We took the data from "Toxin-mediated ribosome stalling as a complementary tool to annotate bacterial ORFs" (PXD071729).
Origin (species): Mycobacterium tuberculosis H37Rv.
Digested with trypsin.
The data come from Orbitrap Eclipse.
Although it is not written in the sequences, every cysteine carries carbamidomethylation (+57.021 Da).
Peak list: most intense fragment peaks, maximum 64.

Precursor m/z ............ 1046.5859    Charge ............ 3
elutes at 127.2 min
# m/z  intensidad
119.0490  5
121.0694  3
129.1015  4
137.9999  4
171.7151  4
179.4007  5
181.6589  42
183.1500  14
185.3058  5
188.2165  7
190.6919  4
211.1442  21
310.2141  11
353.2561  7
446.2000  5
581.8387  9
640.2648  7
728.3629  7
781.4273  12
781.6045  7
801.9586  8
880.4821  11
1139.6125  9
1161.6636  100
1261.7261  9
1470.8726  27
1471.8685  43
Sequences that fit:
#1 LKEAALEELAAQEVTAPLVPLAVSAFLTSR [60%]
Assignments: internal-PL-CO = 183.1500, internal-PL = 211.1442, internal-PLV = 310.2141, y7 = 781.4273, y8 = 880.4821, b11 = 1139.6125, y11 = 1161.6636, y14 = 1470.8726, y14 13C = 1471.8685